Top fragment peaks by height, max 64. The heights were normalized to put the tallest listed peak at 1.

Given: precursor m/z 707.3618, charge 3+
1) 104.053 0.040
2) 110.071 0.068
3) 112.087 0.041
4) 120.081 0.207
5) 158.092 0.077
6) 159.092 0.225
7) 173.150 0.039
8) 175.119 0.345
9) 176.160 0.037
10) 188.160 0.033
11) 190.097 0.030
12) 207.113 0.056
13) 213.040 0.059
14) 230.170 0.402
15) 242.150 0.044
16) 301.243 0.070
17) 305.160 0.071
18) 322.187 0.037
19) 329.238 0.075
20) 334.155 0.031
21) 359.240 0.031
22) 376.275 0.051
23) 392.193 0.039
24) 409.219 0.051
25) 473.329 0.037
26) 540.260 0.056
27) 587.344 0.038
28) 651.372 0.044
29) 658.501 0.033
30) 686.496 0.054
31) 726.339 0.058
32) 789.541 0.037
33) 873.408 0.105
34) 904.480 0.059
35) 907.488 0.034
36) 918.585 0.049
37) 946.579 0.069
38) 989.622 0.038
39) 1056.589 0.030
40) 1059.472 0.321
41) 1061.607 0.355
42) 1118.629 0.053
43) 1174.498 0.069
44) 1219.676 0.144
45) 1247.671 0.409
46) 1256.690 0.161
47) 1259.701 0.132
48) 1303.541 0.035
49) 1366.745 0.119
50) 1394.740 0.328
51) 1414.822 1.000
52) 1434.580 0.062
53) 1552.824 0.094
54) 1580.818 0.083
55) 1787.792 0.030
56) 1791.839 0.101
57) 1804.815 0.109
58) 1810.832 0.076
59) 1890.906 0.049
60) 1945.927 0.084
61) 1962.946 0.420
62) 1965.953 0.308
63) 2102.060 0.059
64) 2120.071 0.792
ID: (+229.16)-VK(+229.16)MEDGEFWMSFR (confident)
Modified residues: a TMT 6/10/11-plex tag on the N-terminus and a TMT 6/10/11-plex tag on K2
Elemental formula: C91[13C]8H148N20[15N]2O25S2
Theoretical neutral mass: 2119.0636 Da
Matched intensity: 62%
Protein match: Calpain-1 catalytic subunit (CAPN1, P07384)
Residues: 327-339
Species: Homo sapiens
Measured neutral mass: 2119.064 Da
Order not fixed by the main ion series: none
Peak labels:
* 175.12 = y1
* 322.19 = y2
* 409.22 = y3
* 540.26 = y4
* 726.34 = y5
* 873.41 = y6
* 1059.47 = y8
* 1174.50 = y9
* 1303.54 = y10
* 1434.58 = y11
* 1791.84 = y12
* 329.24 = b1
* 686.50 = b2
* 946.58 = b4
* 1061.61 = b5
* 1118.63 = b6
* 1247.67 = b7
* 1394.74 = b8
* 1580.82 = b9
* 158.09 = y1-NH3
* 305.16 = y2-NH3
* 392.19 = y3-NH3
* 301.24 = a1
* 658.50 = a2
* 789.54 = a3
* 918.59 = a4
* 1219.68 = a7
* 1366.75 = a8
* 1552.82 = a9
* 2120.07 = parent
* 334.16 = internal FW
* 104.05 = imm M
* 112.09 = imm R-NH3
* 120.08 = imm F
* 159.09 = imm W
* 230.17 = tag ion

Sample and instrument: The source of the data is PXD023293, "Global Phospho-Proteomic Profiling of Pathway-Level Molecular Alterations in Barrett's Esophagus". The sample analysed here came from Homo sapiens. Biopsies lysed in 8 M urea, homogenized, reduced/alkylated, trypsin digested, TMT-11plex labelled and pooled; offline reverse-phase fractionation (discovery cohort); TiO2 phosphopeptide enrichment; Easy nLC 1200 nanoflow LC on Q Exactive HF-X, HCD; MaxQuant search. Sample details: material: esophageal biopsy; multiplexed: Barrett's esophagus, paired adjacent normal and non-Barrett's control biopsies. Digestion protease: trypsin. Measurements were performed with Q Exactive HF-X as the instrument. Processing: isotope clusters collapsed and converted to charge 1; other peaks left as measured.